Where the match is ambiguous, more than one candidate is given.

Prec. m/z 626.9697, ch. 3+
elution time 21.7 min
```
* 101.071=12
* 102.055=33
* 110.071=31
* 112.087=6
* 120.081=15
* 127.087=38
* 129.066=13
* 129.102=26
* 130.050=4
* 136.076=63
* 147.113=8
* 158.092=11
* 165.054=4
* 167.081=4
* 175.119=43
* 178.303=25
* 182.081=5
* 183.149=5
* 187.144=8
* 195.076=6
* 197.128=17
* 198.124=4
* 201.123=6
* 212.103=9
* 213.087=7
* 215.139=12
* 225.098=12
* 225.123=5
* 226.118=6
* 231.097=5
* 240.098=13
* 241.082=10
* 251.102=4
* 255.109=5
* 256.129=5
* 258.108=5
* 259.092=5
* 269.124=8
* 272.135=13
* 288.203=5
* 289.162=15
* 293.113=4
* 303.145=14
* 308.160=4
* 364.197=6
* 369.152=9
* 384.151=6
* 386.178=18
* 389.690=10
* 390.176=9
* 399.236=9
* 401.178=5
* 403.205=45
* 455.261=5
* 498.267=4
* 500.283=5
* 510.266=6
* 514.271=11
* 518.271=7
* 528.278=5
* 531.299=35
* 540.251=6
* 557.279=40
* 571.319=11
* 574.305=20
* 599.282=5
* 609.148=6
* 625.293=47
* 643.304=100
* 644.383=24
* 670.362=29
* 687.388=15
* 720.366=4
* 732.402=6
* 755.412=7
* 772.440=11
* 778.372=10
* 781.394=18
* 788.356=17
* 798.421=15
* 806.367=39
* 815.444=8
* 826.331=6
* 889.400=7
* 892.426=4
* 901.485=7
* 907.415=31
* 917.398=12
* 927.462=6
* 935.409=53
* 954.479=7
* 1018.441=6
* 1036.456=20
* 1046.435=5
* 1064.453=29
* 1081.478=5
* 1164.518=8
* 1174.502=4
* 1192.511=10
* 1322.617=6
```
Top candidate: ELREDYEEQLK(+43.01)NNR, strong, 90%
PTMs: carbamylation on K11; Theoretical neutral mass: 1877.8868 Da; Error: +0.3 ppm; Intensity explained: 62%; Bond coverage: 11 of 13; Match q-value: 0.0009; Order not fixed by the main ion series: E1-R3
Interpreted peaks: 101.07 is Q immonium, 102.06 is a_1, 112.09 is R-NH3 immonium, 136.08 is Y immonium, 158.09 is y_1-NH3, 175.12 is y_1, 215.14 is a_2, 225.12 is b_2-H2O, 231.10 is int EE-CO, 240.10 is int EQ-H2O, 241.08 is int EE-H2O, 256.13 is b_4-NH3++, 258.11 is int EQ, 259.09 is int EE, 272.14 is y_2-NH3, 289.16 is y_2, 293.11 is int YE, 386.18 is y_3-NH3, 399.24 is b_3, 401.18 is int RED, 403.21 is y_3, 500.28 is a_4, 510.27 is b_4-H2O, 528.28 is b_4, 557.28 is y_4-NH3, 574.31 is y_4, 625.29 is b_5-H2O, 643.30 is b_5, 670.36 is y_5-NH3, 687.39 is y_5, 778.37 is a_6, 788.36 is b_6-H2O, 798.42 is y_6-NH3, 806.37 is b_6, 815.44 is y_6, 907.42 is a_7, 917.40 is b_7-H2O, 927.46 is y_7-NH3, 935.41 is b_7, 1036.46 is a_8, 1046.44 is b_8-H2O, 1064.45 is b_8, 1164.52 is a_9, 1174.50 is b_9-H2O, 1192.51 is b_9

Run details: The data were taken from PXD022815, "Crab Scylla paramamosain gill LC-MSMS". Organism(s): Scylla paramamosain. Label-free proteomics of mud crab gills to study responses to low (5 ppt) and high (33 ppt) salinity compared with 25 ppt control, after 6 hours and 10 days of exposure. Three individuals per group were sampled. Digested with trypsin. Which instrument and fragmentation? Orbitrap Fusion Lumos and HCD.